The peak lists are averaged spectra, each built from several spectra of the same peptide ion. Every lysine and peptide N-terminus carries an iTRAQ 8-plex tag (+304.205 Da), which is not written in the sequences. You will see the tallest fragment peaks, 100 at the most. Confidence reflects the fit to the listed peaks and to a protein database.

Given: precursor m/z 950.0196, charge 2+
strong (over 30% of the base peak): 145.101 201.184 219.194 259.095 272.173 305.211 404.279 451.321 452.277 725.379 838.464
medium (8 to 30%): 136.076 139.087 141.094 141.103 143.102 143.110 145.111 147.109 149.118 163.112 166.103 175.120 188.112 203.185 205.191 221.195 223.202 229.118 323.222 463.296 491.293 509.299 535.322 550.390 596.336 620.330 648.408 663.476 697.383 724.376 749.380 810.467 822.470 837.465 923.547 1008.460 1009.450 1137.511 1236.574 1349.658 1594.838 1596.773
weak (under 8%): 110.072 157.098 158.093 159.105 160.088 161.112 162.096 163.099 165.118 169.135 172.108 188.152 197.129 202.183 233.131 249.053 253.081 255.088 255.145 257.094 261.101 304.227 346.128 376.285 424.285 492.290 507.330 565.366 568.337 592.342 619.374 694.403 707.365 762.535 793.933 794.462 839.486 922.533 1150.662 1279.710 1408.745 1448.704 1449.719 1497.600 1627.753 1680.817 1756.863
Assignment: WEEGSDEVLVK
Confidence in the match: 90%
Alternative assignments: none close
Modified residues: only the fixed ones | Chemical formula: C71[13C]14H135N19[15N]2O27 | Bonds covered: 8 of 10 | Protein's organism: Escherichia coli
Peak identities: y(1) +K at 451.321; y(2) +V at 550.390; y(3) +L at 663.476; y(4) +V at 762.535; y(8) at 1150.662; y(9) +E at 1279.710; y(10) +E at 1408.745; b(1) +W at 491.293; b(2) +E at 620.330; b(3) +E at 749.380; b(6) +GSD at 1008.460; b(7) +E at 1137.511; b(8) +V at 1236.574; b(9) +L at 1349.658; b(10) +V at 1448.704; a(1) at 463.296; a(2) at 592.342; cleaved tag at 305.211; b(1) isotope at 492.290; b(6) isotope at 1009.450; b(10) isotope at 1449.719

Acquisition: The sample analysed here came from Escherichia coli. Peptide fragmentation: HCD.